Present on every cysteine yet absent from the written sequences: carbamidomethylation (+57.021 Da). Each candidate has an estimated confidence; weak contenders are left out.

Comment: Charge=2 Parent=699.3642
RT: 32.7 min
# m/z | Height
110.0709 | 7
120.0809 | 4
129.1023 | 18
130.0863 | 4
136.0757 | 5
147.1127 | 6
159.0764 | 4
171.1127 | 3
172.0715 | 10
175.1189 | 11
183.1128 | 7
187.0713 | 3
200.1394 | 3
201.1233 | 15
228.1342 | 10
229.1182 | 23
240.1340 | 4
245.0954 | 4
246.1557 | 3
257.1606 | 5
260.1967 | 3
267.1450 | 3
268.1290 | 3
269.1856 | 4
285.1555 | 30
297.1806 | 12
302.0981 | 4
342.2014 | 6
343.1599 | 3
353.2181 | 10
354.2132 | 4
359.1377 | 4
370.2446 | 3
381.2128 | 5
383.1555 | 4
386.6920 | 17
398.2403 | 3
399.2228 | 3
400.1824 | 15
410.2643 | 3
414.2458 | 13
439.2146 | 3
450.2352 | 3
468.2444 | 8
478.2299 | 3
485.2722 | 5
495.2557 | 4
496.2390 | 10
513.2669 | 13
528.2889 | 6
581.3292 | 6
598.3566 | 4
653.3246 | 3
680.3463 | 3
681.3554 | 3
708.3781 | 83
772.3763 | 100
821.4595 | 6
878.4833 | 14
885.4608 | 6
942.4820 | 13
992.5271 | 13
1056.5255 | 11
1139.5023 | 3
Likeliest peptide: LDINGLPM(ox)NPAAR
Reliability: secure, 99%
Elemental formula: C59H100N18O19S
Theoretical neutral mass: 1396.7133 Da
Error: +0.4 ppm
Matched intensity: 75%
Bonds covered: 9 of 12
Protein: V-type ATP synthase beta chain (atpB, A3DHP1)
Protein's organism: Acetivibrio thermocellus
Neutral mass: 1396.714 Da
Matched peaks:
- 175.12: y1
- 246.16: y2
- 414.25: y4
- 528.29: y5
- 772.38: y7
- 386.69: y7++
- 885.46: y8
- 942.48: y9
- 1056.53: y10
- 229.12: b2
- 342.20: b3
- 513.27: b5
- 708.38: y7-CH4SO
- 821.46: y8-CH4SO
- 878.48: y9-CH4SO
- 992.53: y10-CH4SO
- 439.21: b4-NH3
- 495.26: b5-H2O
- 496.24: b5-NH3
- 201.12: a2
- 485.27: a5
- 171.11: int. GL
- 172.07: int. NG
- 200.14: int. IN-CO
- 228.13: int. IN
- 240.13: int. PAA
- 245.10: int. PM(ox)
- 285.16: int. ING
- 343.16: int. DIN
- 359.14: int. PM(ox)N
- 398.24: int. INGL
- 400.18: int. DING

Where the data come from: The protease here was trypsin. Fragmentation: HCD; instrument: Q Exactive.